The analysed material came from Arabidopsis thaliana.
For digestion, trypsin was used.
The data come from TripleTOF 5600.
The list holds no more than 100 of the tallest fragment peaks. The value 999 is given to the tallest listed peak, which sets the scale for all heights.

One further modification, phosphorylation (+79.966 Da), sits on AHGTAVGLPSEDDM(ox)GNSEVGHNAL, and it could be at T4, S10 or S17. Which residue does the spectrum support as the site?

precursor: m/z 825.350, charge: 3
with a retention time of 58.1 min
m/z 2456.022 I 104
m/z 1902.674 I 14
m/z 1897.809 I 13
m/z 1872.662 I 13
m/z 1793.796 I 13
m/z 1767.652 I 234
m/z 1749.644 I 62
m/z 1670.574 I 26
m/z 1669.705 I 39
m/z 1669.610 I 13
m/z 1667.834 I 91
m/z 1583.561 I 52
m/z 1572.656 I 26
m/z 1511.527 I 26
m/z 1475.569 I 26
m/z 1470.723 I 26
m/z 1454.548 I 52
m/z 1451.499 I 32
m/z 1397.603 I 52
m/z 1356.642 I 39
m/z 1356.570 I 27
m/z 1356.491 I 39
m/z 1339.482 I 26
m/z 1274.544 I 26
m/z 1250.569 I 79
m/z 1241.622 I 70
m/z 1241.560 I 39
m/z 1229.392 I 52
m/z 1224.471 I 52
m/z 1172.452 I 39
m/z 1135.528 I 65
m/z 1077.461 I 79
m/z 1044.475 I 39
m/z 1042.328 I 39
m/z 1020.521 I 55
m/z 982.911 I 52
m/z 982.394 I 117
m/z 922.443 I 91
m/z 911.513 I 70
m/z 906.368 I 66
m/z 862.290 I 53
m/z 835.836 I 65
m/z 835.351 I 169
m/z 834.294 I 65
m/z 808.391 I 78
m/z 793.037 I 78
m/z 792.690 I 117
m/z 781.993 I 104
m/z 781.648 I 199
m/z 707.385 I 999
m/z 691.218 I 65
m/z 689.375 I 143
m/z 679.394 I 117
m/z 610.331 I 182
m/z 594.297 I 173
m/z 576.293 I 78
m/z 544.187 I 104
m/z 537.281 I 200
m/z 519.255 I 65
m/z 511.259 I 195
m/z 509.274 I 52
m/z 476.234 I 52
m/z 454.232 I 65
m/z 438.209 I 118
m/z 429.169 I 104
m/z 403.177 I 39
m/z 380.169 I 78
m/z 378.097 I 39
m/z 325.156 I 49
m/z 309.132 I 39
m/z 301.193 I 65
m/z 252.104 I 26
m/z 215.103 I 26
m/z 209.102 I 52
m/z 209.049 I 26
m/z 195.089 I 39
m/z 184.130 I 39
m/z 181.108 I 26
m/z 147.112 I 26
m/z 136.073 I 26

The modification is placed on S17, which gives AHGTAVGLPSEDDM(ox)GNS(ph)EVGHNAL. Localization to S17 is in line with y8 at 906.368, b12 at 1135.528 and b13 at 1250.569; localization to S10 is not. It is S17, and not T4, that fits b6 at 537.281, b8 at 707.385 and y16 at 1767.652.

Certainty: very high, 99%
Fragment matches: 181.108 a2; 195.089 internal-HG; 209.102 b2; 309.132 internal-GHN; 378.097 internal-DDM(ox); 380.169 internal-GHNA; 438.209 b5; 454.232 y4; 511.259 y5; 537.281 b6; 544.187 internal-PSEDD; 576.293 b7-H2O; 594.297 b7; 610.331 y6; 689.375 b8-H2O; 691.218 internal-PSEDDM(ox); 707.385 b8; 792.690 prec-H3PO4^3+; 808.391 y8-H3PO4; 835.351 y16-H3PO4^2+; 906.368 y8; 922.443 y9-H3PO4; 982.394 b19^2+; 1020.521 b11; 1135.528 b12; 1224.471 y11; 1250.569 b13; 1339.482 y12; 1356.570 y13-H3PO4; 1397.603 b14; 1454.548 y13; 1583.561 y14; 1669.705 y16-H3PO4; 1670.574 y15; 1749.644 y16-H2O; 1767.652 y16